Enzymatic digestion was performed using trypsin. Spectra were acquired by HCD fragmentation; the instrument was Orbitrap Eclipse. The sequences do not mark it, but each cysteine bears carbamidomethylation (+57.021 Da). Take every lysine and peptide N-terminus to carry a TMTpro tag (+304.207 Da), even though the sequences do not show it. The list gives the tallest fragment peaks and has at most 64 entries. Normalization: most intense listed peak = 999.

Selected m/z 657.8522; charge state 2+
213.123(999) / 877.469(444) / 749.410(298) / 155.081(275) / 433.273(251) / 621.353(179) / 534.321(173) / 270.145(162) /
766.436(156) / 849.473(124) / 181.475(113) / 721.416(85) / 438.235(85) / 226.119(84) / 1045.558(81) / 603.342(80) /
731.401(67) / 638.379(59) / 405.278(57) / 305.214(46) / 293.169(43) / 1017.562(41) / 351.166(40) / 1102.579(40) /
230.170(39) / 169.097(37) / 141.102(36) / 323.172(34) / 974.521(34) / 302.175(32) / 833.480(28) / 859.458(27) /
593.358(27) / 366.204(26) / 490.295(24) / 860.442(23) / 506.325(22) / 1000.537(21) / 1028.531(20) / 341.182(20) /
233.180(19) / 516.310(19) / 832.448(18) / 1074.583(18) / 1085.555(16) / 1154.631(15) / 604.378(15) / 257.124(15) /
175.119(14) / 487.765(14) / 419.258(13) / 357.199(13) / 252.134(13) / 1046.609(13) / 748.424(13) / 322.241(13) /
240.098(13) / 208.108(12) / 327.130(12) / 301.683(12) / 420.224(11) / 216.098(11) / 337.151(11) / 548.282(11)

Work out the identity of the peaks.
213.12 is y2 +PP | 270.15 is y3 +G | 341.18 is y4 +A | 438.24 is y5 +P | 433.27 is b1 +Q | 534.32 is b2 +T | 621.35 is b3 +S | 749.41 is b4 +Q | 877.47 is b5 +Q | 974.52 is b6 +P | 1045.56 is b7 +A | 1102.58 is b8 +G | 252.13 is y3-H2O | 323.17 is y4-H2O | 516.31 is b2-H2O | 603.34 is b3-H2O | 731.40 is b4-H2O | 859.46 is b5-H2O | 860.44 is b5-NH3 | 1028.53 is b7-NH3 | 1085.56 is b8-NH3 | 405.28 is a1 | 506.33 is a2 | 593.36 is a3 | 721.42 is a4 | 849.47 is a5 | 1017.56 is a7 | 1074.58 is a8 | 141.10 is int(PA-CO) | 155.08 is int(GP) | 169.10 is int(PA) | 216.10 is int(SQ) | 226.12 is int(QP) | 257.12 is int(QQ) | 305.21 is cleaved tag

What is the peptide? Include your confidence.
QTSQQPAGPP (confident, 99%)

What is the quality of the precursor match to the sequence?
The theoretical m/z is 657.8523, which gives an error of -0.1 ppm.

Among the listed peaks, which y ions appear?
y2, y3, y4 and y5.

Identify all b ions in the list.
b1, b2, b3, b4, b5, b6, b7 and b8.